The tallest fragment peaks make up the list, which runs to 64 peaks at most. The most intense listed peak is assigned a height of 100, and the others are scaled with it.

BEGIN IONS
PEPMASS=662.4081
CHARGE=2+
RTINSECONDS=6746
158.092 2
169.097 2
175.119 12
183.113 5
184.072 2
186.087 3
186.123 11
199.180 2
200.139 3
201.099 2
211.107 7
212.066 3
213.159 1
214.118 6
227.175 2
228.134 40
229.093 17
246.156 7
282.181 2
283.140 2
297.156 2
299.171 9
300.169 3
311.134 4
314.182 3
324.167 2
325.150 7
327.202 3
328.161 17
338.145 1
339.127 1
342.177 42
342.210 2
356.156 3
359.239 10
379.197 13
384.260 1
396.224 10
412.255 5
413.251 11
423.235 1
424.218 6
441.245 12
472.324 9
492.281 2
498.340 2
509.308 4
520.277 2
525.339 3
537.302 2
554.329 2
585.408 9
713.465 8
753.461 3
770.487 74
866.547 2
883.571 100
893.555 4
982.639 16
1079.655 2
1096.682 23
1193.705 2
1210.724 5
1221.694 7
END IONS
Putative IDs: {"INNVLGQIILAR": "99%"}
Mods: none
Theoretical neutral mass: 1322.8034 Da
Explained intensity: 87%
Protein: Tryptophan synthase beta chain (trpB, Q5LV94)
Protein positions: 99-110
Observed mass: 1322.802 Da
Identified fragments: y1-NH3+ 158.092, y1+ 175.119, GQ internal 186.087, NV-CO internal 186.123, II-CO internal 199.180, a2+ 200.139, NN-CO internal 201.099, b2-NH3+ 211.107, VL internal 213.159, NV internal 214.118, II internal 227.175, b2+ 228.134, NN internal 229.093, y2+ 246.156, LGQ internal 299.171, a3+ 314.182, b3-H2O+ 324.167, b3-NH3+ 325.150, NVL internal 327.202, NNV internal 328.161, b3+ 342.177, y3-NH3+ 342.210, y3+ 359.239, LGQI internal 412.255, a4+ 413.251, b4-H2O+ 423.235, b4-NH3+ 424.218, b4+ 441.245, y4+ 472.324, b5-NH3+ 537.302, b5+ 554.329, y5+ 585.408, y6+ 713.465, y7-NH3+ 753.461, y7+ 770.487, y8-NH3+ 866.547, y8+ 883.571, y9+ 982.639, y10-NH3+ 1079.655, y10+ 1096.682, y11-NH3+ 1193.705, y11+ 1210.724

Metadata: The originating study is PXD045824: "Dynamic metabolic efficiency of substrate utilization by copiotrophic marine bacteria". The study covers Alteromonas macleodii and Ruegeria pomeroyi DSS-3. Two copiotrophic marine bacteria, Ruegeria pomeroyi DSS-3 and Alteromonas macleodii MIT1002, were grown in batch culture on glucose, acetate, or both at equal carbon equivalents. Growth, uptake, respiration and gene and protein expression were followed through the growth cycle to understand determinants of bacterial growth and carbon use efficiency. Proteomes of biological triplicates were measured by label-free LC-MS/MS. The sample: strain: DSS-3; material: cells; medium: acetate. The peptides come from proteins digested with trypsin. Analysis was carried out on Orbitrap Fusion.